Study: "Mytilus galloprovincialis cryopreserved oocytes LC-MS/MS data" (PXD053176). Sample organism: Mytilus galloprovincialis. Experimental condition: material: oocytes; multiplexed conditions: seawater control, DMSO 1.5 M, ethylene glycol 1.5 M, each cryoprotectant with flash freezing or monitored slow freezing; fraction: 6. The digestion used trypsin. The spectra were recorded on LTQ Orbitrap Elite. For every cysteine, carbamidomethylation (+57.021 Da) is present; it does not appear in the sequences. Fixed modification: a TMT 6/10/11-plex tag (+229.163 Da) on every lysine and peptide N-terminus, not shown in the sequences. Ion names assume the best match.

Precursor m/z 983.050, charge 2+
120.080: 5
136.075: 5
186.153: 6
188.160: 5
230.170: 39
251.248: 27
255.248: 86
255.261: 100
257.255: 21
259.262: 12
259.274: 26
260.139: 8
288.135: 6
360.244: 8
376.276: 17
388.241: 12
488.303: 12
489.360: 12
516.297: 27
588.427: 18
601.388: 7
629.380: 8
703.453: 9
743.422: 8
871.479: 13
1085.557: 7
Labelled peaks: y1 +K = 376.276, y2 +L = 489.360, y3 +V = 588.427, y4 +D = 703.453, b2 +GT = 388.241, b3 +Q = 516.297, b4 +L = 629.380, b5 +N = 743.422, b6 +Q = 871.479, b8-CH4SO = 1085.557, a2 = 360.244, a3 = 488.303, a4 = 601.388, intact tag = 230.170
Best match: GTQLNQM[Oxidation]MIDVLK
Match confidence: 55%
Other candidates: GTQLNQMM[Oxidation]IDVLK 45%
Localization is not certain.
Species: Mytilus galloprovincialis